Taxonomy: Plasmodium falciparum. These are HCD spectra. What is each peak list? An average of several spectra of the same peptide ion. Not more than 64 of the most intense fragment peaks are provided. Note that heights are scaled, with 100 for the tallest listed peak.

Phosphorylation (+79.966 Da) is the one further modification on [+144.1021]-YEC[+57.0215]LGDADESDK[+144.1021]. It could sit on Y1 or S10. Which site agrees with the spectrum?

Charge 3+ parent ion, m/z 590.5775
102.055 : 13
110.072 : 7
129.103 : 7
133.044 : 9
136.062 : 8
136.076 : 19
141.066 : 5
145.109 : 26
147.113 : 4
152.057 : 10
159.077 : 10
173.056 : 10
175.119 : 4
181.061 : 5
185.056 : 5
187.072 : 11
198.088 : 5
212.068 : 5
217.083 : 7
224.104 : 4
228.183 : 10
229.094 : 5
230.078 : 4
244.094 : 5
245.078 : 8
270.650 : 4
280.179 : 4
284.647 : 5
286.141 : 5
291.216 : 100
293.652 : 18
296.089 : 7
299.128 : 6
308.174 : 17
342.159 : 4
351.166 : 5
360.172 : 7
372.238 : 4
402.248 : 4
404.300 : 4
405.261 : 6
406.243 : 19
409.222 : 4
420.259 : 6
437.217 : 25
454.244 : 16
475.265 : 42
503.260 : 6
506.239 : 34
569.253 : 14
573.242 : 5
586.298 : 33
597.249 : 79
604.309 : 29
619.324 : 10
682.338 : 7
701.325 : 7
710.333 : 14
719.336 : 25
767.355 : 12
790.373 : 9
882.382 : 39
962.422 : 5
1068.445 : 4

Putting the modification on S10 matches b(2) at 437.217, b(3) at 597.249 and b(6) at 882.382; putting it on Y1 does not. Assigned site S10: [+144.1021]-YEC[+57.0215]LGDADES[+79.9663]DK[+144.1021].

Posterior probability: 0.99
Interpreted peaks: 291.216 is y(1) +K[+144.1021]; 406.243 is y(2) +D; 573.242 is y(3) +S[+79.9663]; 308.174 is b(1) +[+144.1021]-Y; 437.217 is b(2) +E; 597.249 is b(3) +C[+57.0215]; 710.333 is b(4) +L; 767.355 is b(5) +G; 882.382 is b(6) +D; 1068.445 is b(8) +AD; 475.265 is y(3)-98; 604.309 is y(4)-98; 719.336 is y(5)-98; 360.172 is y(5)-98^2+; 790.373 is y(6)-98; 962.422 is y(8)-98; 280.179 is a(1); 409.222 is a(2); 569.253 is a(3); 682.338 is a(4); 159.077 is internal DA-28; 173.056 is internal GD; 187.072 is internal DA; 217.083 is internal DE-28; 244.094 is internal GDA; 245.078 is internal DE; 286.141 is internal LGD; 102.055 is imm E; 133.044 is imm C(cam); 136.076 is imm Y; 145.109 is cleaved tag